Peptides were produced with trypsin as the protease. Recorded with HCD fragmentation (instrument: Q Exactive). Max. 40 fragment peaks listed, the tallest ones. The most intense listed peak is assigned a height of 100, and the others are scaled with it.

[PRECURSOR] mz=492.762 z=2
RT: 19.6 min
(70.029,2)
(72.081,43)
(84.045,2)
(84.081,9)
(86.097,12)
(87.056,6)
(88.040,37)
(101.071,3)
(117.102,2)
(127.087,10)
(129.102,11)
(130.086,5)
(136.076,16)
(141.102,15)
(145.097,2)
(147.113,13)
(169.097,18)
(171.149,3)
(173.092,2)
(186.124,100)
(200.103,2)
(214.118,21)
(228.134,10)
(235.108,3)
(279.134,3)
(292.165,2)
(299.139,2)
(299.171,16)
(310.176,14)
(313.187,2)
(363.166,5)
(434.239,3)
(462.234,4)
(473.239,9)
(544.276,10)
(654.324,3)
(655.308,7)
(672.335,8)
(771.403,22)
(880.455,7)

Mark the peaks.
72.08 is Imm-V, 84.05 is Imm-Q-NH3, 84.08 is Imm-K-NH3, 87.06 is a1, 101.07 is Imm-Q, 129.10 is y1-H2O, 130.09 is y1-NH3, 136.08 is Imm-Y, 147.11 is y1, 186.12 is a2, 200.10 is internal QA, 214.12 is b2, 228.13 is internal VQ, 235.11 is internal AY, 292.17 is y2-H2O, 299.17 is internal VQA, 310.18 is y2, 313.19 is b3, 363.17 is internal QAY, 462.23 is internal VQAY, 473.24 is y3, 544.28 is y4, 655.31 is y5-NH3, 672.34 is y5, 771.40 is y6

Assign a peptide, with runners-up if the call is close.
NVVQAYYK
Est. probability: 99%

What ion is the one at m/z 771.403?
The signal at m/z 771.403 corresponds to y6, namely the last 6 residues (VQAYYK), charge 1+.